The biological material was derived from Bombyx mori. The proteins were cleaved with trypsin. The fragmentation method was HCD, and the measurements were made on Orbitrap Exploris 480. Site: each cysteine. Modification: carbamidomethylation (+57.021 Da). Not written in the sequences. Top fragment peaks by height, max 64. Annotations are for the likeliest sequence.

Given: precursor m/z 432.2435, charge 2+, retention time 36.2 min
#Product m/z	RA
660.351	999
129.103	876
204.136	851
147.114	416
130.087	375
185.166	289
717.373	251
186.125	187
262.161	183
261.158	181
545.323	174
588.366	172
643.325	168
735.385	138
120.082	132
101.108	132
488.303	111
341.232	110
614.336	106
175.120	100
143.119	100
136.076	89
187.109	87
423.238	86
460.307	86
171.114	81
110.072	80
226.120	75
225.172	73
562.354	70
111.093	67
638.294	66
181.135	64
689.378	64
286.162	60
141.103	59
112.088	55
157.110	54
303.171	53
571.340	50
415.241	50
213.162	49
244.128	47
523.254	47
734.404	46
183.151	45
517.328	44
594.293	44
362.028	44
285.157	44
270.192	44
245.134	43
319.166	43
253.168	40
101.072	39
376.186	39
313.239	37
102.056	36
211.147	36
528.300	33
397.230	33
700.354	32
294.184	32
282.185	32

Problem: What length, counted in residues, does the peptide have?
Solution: Residues: 8.

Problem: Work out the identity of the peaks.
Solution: 147.114 y1 | 204.136 y2 | 319.166 y3 | 376.186 y4 | 523.254 y5 | 594.293 y6 | 270.192 b2 | 341.232 b3 | 488.303 b4 | 545.323 b5 | 660.351 b6 | 717.373 b7 | 129.103 y1-H2O | 130.087 y1-NH3 | 186.125 y2-H2O | 187.109 y2-NH3 | 253.168 b2-NH3 | 528.300 b5-NH3 | 643.325 b6-NH3 | 313.239 a3 | 460.307 a4 | 517.328 a5 | 689.378 a7 | 423.238 precursor-H2O 2+ | 101.108 K immonium | 112.088 R-NH3 immonium | 120.082 F immonium

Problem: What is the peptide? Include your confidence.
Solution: RLAFGDGK [near certain, 99%]

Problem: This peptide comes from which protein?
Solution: 30K protein 2 (101735447, E5EVW2), residues 130 to 137; the same sequence is also encoded elsewhere (other genes: 1).

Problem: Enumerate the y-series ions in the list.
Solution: y1, y2, y3, y4, y5 and y6.

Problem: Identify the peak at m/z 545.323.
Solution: What appears at m/z 545.323 is b5, namely the first 5 residues (RLAFG), charge 1+.

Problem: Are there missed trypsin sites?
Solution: 1, on the C-terminal side of R1.